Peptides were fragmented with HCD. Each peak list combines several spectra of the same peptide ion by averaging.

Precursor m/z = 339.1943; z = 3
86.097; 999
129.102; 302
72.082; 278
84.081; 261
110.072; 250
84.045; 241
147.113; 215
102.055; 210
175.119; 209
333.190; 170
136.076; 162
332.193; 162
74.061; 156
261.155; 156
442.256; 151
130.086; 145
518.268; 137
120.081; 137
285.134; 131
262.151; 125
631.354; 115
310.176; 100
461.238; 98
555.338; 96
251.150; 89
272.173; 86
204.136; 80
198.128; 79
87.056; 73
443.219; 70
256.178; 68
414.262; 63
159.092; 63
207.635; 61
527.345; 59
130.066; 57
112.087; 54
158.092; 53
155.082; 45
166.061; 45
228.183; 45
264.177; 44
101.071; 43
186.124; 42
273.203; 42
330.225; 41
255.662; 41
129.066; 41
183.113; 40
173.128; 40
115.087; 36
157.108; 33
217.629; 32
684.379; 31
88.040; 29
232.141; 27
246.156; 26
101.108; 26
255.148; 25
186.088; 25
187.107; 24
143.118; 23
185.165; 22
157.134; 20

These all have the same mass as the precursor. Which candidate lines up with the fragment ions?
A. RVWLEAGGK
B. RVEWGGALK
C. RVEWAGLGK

Choice A (RVWLEAGGK). b and y ions matched in the spectrum: 10 for A, 4 for B and 5 for C.

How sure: near certain
Fragment ions: 72.082 [imm V]; 74.061 [y1++]; 84.045 [imm E-H2O]; 84.081 [imm K-NH3]; 86.097 [imm L/I]; 101.071 [int. AG-CO]; 101.108 [imm K]; 102.055 [imm E]; 112.087 [imm R-NH3]; 120.081 [b2-NH3++]; 129.066 [int. AG]; 129.102 [y1-H2O+]; 130.086 [y1-NH3+]; 147.113 [y1+]; 158.092 [y4-NH3++]; 159.092 [imm W]; 186.088 [int. AGG]; 186.124 [y2-H2O+]; 187.107 [y2-NH3+]; 204.136 [y2+]; 228.183 [a2+]; 256.178 [b2+]; 261.155 [y3+]; 332.193 [y4+]; 333.190 [prec-H2O+++]; 414.262 [a3+]; 442.256 [b3+]; 443.219 [y5-H2O+]; 461.238 [y5+]; 527.345 [a4+]; 555.338 [b4+]; 684.379 [b5+]